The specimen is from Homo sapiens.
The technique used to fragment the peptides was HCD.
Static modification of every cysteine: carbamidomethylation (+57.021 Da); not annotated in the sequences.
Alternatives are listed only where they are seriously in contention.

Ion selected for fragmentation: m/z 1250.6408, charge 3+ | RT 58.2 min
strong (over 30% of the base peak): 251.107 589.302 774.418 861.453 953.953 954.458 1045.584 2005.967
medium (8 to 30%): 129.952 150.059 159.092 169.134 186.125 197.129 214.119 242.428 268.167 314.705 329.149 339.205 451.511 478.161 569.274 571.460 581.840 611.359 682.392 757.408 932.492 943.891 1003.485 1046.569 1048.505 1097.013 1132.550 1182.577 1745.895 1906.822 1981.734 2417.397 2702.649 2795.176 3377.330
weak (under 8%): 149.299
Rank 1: NVDFLIAEYFEHVEEAVWAVETLIASGKPVAATM (strong, 90%)
Calculated mass: 3748.8699 Da | Mass error: +8.2 ppm | Share of listed intensity explained: 54% | From protein: Betaine--homocysteine S-methyltransferase 1 (BHMT, Q93088) | Location: 152-185 | Species: Homo sapiens
Peak labels:
150.059 → y1
159.092 → immonium W
169.134 → internal PV-CO
186.125 → a2
197.129 → internal PV
214.119 → b2
251.107 → y2
268.167 → internal PVA
329.149 → b3
339.205 → internal PVAA
589.302 → b5
774.418 → y8
861.453 → y9
932.492 → y10
953.953 → b16++
1003.485 → b17++
1045.584 → y11
1048.505 → b9-NH3
2005.967 → b17